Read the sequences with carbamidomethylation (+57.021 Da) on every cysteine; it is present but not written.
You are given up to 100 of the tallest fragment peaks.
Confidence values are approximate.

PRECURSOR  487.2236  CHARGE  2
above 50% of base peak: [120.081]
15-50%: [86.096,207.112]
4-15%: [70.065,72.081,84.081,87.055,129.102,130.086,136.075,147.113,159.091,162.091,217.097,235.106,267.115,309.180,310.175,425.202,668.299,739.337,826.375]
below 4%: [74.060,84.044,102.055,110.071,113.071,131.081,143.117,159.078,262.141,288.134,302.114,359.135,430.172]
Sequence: FSAGWDYK
Confidence: 0.99
Not ruled out: -
Modified residues: none
Chemical formula: C47H60N10O13
Precursor mass error: -1.5 ppm
Backbone bonds with an ion: 6 of 7
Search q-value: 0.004
Residues the ladder does not order: G4-W5
Peaks accounted for: 84.081 [immonium K-NH3] | 120.081 [immonium F] | 129.102 [y1-H2O] | 130.086 [y1-NH3] | 131.081 [int SA-CO] | 136.075 [immonium Y] | 147.113 [y1] | 159.078 [int SA] | 159.091 [immonium W] | 207.112 [a2] | 217.097 [b2-H2O] | 235.106 [b2] | 288.134 [b3-H2O] | 302.114 [int WD] | 310.175 [y2] | 359.135 [int GWD] | 425.202 [y3] | 430.172 [int AGWD] | 668.299 [y5] | 739.337 [y6] | 826.375 [y7]

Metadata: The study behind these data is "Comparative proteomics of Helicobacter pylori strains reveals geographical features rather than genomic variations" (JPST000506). Conditions of this sample: organism: Helicobacter pylori. Peptides were produced with trypsin as the protease.